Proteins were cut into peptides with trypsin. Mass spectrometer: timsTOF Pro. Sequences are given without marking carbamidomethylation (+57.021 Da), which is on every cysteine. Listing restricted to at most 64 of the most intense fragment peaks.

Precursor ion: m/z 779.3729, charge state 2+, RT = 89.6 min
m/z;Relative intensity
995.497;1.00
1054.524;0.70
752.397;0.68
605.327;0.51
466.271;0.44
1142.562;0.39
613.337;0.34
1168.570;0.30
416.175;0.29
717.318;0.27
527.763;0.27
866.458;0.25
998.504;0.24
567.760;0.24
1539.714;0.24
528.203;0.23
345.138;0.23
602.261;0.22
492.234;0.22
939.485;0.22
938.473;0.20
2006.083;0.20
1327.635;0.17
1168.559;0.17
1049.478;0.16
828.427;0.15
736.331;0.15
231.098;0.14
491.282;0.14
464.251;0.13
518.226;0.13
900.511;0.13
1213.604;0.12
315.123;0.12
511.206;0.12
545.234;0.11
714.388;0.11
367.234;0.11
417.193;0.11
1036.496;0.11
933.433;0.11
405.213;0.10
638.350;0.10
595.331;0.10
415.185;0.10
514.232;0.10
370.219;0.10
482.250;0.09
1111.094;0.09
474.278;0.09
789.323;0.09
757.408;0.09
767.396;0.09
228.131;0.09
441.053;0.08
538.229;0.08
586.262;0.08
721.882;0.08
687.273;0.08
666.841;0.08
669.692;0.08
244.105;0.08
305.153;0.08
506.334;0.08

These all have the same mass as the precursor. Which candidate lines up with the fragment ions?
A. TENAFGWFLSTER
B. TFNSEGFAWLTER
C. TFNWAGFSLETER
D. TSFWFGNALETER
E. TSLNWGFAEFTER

A
How many b and y ions match? 12 for A, 1 for B, 2 for C, 2 for D and 1 for E.

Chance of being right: 0.99
Fragment ions:
b2 231.098
b3 345.138
y3 405.213
b4 416.175
y4 492.234
b5-H2O 545.234
b6-H2O 602.261
y5 605.327
y6 752.397
b7-NH3 789.323
y7 938.473
y8 995.497
b9-NH3 1049.478
y9 1142.562
y10 1213.604
y11 1327.635